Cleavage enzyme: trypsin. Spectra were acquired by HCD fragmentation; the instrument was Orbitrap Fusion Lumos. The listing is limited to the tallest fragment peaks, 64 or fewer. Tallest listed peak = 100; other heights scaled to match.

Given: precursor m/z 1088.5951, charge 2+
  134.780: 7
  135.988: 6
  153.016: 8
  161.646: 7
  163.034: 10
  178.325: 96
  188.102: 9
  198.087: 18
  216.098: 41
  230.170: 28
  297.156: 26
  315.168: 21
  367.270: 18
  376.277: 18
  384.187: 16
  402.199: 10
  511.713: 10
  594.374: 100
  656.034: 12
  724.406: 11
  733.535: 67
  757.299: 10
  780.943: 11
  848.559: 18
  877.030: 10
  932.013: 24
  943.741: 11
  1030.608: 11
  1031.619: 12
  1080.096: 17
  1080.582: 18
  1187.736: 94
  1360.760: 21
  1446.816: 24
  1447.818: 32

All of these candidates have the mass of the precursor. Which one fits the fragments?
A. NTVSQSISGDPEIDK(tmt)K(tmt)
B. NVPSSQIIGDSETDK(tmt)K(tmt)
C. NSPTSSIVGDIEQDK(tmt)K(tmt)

The answer is A.

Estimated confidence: confident
Annotated peaks: {"a2": 188.102, "b2-H2O": 198.087, "b2": 216.098, "tag ion": 230.170, "b3-H2O": 297.156, "b3": 315.168, "y1": 376.277, "b4-H2O": 384.187, "b4": 402.199, "y2": 733.535, "y3": 848.559, "prec-NH3++": 1080.096, "y6": 1187.736, "y9": 1446.816, "y9 M+1": 1447.818}